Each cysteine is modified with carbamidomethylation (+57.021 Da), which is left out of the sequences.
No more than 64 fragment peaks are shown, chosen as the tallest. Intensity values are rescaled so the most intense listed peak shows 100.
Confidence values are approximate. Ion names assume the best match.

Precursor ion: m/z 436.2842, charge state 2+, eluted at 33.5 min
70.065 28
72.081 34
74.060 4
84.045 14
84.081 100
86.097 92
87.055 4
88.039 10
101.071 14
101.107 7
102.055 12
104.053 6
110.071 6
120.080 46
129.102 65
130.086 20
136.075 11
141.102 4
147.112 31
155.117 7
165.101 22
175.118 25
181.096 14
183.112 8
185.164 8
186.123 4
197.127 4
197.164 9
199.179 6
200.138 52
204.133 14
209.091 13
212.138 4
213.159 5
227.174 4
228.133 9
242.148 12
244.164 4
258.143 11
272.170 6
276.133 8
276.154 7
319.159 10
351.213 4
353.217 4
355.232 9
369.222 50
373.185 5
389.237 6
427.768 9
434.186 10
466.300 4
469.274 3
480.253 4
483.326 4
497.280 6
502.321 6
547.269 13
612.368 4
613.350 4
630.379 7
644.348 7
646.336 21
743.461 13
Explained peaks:
84.045,imm. E-H2O
84.081,imm. K-NH3
86.097,imm. L/I
101.071,imm. Q
101.107,a1
102.055,imm. E
129.102,y1-H2O
130.086,y1-NH3
147.112,y1
258.143,y2-H2O
276.154,y2
353.217,b3-NH3
355.232,internal-LQL
389.237,y3
427.768,parent-NH3(2+)
466.300,b4-NH3
483.326,b4
502.321,y4
612.368,y5-H2O
613.350,y5-NH3
630.379,y5
743.461,y6
Assignment: KLQLLEK (70%) / KIQLLEK (30%)

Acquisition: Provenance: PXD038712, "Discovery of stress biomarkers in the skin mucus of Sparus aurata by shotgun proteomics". Sample: Sparus aurata. The sample: material: skin mucus; treatment: hypoxia. Digest: trypsin. Instrument for these spectra: Q Exactive.